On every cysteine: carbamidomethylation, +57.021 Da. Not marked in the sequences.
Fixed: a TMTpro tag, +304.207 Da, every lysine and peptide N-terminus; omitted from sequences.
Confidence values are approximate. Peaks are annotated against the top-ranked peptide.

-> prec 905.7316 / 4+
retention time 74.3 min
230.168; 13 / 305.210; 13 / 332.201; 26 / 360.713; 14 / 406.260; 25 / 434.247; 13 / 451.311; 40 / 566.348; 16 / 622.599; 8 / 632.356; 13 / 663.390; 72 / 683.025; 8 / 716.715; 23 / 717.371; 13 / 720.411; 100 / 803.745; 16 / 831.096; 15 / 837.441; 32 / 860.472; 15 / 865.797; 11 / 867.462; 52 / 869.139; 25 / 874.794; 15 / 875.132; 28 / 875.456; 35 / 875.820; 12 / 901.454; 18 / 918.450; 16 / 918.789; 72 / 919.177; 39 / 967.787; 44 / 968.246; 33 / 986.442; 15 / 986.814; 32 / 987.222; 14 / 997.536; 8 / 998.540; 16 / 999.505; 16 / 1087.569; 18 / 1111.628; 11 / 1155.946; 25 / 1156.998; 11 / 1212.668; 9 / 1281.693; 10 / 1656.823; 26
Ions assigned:
| m/z | ion |
|---|---|
| 451.311 | y1+ +K |
| 566.348 | y2+ +D |
| 663.390 | y3+ +P |
| 332.201 | y3++ |
| 720.411 | y4+ +G |
| 360.713 | y4++ |
| 434.247 | y5++ +F |
| 998.540 | y6+ +M |
| 1111.628 | y7+ +I |
| 1212.668 | y8+ +T |
| 406.260 | b1+ +T |
| 632.356 | b3+ +PE |
| 716.715 | b13+++ |
| 874.794 | b17+++ |
| 875.132 | b17+++ iso1 |
Peptide: TPELNLDQFHDKTPYTIMFGPDK (99%)
Modified residues: only the fixed ones
Precursor error: -6.7 ppm
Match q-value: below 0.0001
Precursor neutral mass: 3618.897 Da

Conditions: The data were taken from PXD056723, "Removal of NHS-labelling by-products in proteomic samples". Species in the dataset: Homo sapiens and Bos taurus. Experimental condition: strain: Expi293; material: cell line tryptic peptides; treatment: Tris quench. The enzyme used for digestion was trypsin. Acquired on Orbitrap Ascend with HCD.